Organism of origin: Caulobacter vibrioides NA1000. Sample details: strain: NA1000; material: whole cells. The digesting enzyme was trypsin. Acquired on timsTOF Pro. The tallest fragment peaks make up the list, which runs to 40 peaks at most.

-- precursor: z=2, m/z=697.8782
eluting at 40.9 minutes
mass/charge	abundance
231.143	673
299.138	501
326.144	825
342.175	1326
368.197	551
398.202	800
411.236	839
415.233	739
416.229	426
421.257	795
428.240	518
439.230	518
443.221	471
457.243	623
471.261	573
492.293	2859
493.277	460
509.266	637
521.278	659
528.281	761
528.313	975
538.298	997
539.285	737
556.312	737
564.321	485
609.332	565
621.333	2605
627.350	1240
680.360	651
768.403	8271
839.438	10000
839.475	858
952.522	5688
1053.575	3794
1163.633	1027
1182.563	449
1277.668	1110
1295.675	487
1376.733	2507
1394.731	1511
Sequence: VGGQTLAFEAFVR
Chance of being right: 99%
PTMs: none | Molecular formula: C64H99N17O18 | Calculated mass: 1393.7354 Da | Intensity explained: 74% | Protein: Xanthine dehydrogenase large subunit (CCNA_02701, A0A0H3CAI4) | Position in protein: 571-583 | Measured neutral mass: 1393.742 Da | Order not shown by the fragments: G2-Q4, F11-R13
Fragment matches: 839.438 is y7; 768.403 is y6; 952.522 is y8; 1053.575 is y9; 492.293 is y4; 621.333 is y5; 342.175 is b4; 627.350 is b7; 1277.668 is y12-H2O; 1163.633 is y10-H2O; 538.298 is b6-H2O; 528.313 is a6; 421.257 is y3; 415.233 is a5; 539.285 is b6-NH3; 556.312 is b6; 609.332 is b7-H2O; 1295.675 is y12; 443.221 is b5